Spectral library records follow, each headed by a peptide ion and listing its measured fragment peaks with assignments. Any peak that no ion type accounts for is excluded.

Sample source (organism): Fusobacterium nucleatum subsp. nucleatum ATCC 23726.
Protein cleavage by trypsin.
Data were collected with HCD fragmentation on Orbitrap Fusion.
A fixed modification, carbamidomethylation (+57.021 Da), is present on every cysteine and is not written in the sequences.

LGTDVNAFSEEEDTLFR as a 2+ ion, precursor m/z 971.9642
  [158.093,83] y1-NH3
  [171.113,220] b2
  [175.119,404] y1
  [186.088,101] internal NA
  [187.108,118] internal DV-CO
  [214.119,115] internal VN
  [215.103,82] internal DV
  [217.082,127] internal TD
  [235.108,104] internal FS
  [241.082,101] internal EE-H2O
  [254.150,111] b3-H2O
  [256.093,150] internal GTD-H2O
  [259.093,132] internal EE
  [272.161,106] b3
  [274.104,191] internal GTD
  [305.161,100] y2-NH3
  [322.188,100] y2
  [329.146,91] internal DVN
  [369.178,209] b4-H2O
  [373.173,108] internal GTDV
  [387.188,311] b4
  [400.184,90] internal DVNA
  [468.246,97] b5-H2O
  [536.321,611] y4
  [583.277,84] b6-NH3
  [651.348,192] y5
  [780.392,197] y6
  [909.438,419] y7
  [1038.476,237] y8
  [1125.509,999] y9
  [1272.579,824] y10
  [1343.615,497] y11
  [1440.639,145] y12-NH3
  [1457.658,798] y12
  [1556.728,96] y13
Certainty: 90%

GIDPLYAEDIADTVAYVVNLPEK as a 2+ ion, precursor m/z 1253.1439
  [171.113,76] b2
  [183.150,449] internal PL-CO
  [185.092,68] internal DP-CO
  [199.108,78] internal PE-CO
  [207.113,68] internal YA-CO
  [211.145,555] internal PL
  [213.088,112] internal DP
  [227.103,174] internal PE
  [235.108,160] internal YA
  [258.146,70] a3
  [276.156,80] y2
  [286.141,224] b3
  [313.188,93] internal VVN
  [316.115,84] internal AED
  [326.172,325] internal IDP
  [334.177,129] internal VAY
  [355.200,135] y3-H2O
  [364.152,65] internal YAE
  [373.209,999] y3
  [383.194,300] b4
  [387.189,88] internal ADTV
  [433.246,65] internal VAYV
  [445.246,193] internal PLYA
  [468.283,152] y4-H2O
  [479.179,164] internal YAED
  [486.294,230] y4
  [489.236,137] internal DPLY
  [496.278,144] b5
  [574.290,150] internal PLYAE
  [583.312,72] y5-NH3
  [600.337,375] y5
  [659.343,207] b6
  [689.317,348] internal PLYAED
  [699.406,409] y6
  [730.380,168] b7
  [798.475,229] y7
  [859.422,81] b8
  [961.539,158] y8
  [1032.576,213] y9
  [1131.645,68] y10
  [1232.693,101] y11
  [1347.719,111] y12
  [1418.757,191] y13
Certainty: 99%

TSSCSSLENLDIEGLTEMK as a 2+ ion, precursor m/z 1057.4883
  [161.092,146] a2
  [171.076,190] b2-H2O
  [189.087,294] b2
  [258.109,394] b3-H2O
  [278.153,660] y2
  [300.156,185] internal IEG
  [317.091,289] internal SSC-H2O
  [335.102,225] internal SSC
  [343.162,152] internal NLD
  [357.177,264] internal LEN
  [389.186,285] y3-H2O
  [407.196,255] y3
  [418.139,176] b4-H2O
  [508.244,893] y4
  [621.331,146] y5
  [678.350,999] y6
  [789.382,173] y7-H2O
  [807.394,691] y7
  [920.478,549] y8
  [1035.506,619] y9
  [1148.591,348] y10
  [1262.632,382] y11
  [1263.635,392] y11 isotope
  [1391.677,366] y12
Certainty: 99%

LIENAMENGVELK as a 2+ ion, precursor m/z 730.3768
  [129.102,137] y1-H2O
  [130.086,81] y1-NH3
  [147.113,175] y1
  [199.181,999] a2
  [227.176,324] b2
  [260.197,217] y2
  [286.140,60] internal GVE
  [297.120,107] internal ENA-H2O
  [315.131,142] internal ENA
  [357.178,56] internal IEN
  [371.230,154] y3-H2O
  [389.241,127] y3
  [400.183,75] internal ENGV
  [488.310,55] y4
  [545.331,170] y5
  [659.374,231] y6
  [770.407,66] y7-H2O
  [788.417,246] y7
  [919.458,240] y8
  [990.494,145] y9
  [1104.536,160] y10
  [1215.570,55] y11-H2O
  [1216.560,69] y11-NH3
  [1233.579,171] y11
Certainty: 99%

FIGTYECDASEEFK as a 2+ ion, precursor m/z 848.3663
  [147.113,144] y1
  [159.077,50] internal GT
  [217.082,47] internal SE
  [233.165,999] a2
  [237.124,77] internal TY-CO
  [254.150,39] internal IGT-H2O
  [261.160,235] b2
  [265.119,82] internal TY
  [272.161,36] internal IGT
  [276.065,59] internal CD
  [293.114,78] internal YE
  [294.182,215] y2
  [318.182,88] b3
  [346.125,61] internal SEE
  [347.103,82] internal CDA
  [401.220,61] b4-H2O
  [405.214,104] y3-H2O
  [423.225,74] y3
  [534.257,43] y4-H2O
  [552.268,100] y4
  [639.300,206] y5
  [710.337,222] y6
  [825.365,133] y7
  [985.395,251] y8
  [1096.426,64] y9-H2O
  [1114.437,208] y9
  [1277.501,119] y10
  [1378.549,38] y11
  [1417.560,42] y12-H2O
  [1435.571,185] y12
Certainty: 99%